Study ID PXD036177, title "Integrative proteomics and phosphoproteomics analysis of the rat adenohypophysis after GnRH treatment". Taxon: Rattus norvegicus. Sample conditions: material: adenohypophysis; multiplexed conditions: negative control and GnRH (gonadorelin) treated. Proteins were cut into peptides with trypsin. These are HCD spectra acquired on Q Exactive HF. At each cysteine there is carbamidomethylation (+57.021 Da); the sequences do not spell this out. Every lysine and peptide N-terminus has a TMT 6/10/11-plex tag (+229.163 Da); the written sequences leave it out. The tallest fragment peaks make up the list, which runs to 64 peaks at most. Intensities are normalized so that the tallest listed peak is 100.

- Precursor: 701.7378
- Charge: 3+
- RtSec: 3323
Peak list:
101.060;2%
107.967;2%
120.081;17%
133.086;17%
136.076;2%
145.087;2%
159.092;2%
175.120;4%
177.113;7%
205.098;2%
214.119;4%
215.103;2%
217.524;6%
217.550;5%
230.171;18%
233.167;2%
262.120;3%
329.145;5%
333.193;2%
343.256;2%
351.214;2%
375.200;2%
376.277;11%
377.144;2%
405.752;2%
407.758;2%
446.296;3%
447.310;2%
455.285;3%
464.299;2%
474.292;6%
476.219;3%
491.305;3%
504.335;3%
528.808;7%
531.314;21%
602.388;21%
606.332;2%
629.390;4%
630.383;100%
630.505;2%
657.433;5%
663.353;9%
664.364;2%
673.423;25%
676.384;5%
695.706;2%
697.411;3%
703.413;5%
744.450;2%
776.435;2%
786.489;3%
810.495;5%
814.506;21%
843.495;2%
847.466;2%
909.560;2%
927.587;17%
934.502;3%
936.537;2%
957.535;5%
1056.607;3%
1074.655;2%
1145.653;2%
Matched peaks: 376.277 -> y1; 491.305 -> y2; 606.332 -> y3; 663.353 -> y4; 776.435 -> y5; 847.466 -> y6; 934.502 -> y7; 786.489 -> b5; 843.495 -> b6; 957.535 -> b7; 1056.607 -> b8; 230.171 -> cleaved tag
Leading candidate: GLLCLGNVISALGDDK (highly likely, 90%)
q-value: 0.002; From protein: Kinesin family member 4A (Kif4a, E9PSJ3); Species: Rattus norvegicus; Observed mass: 2102.192 Da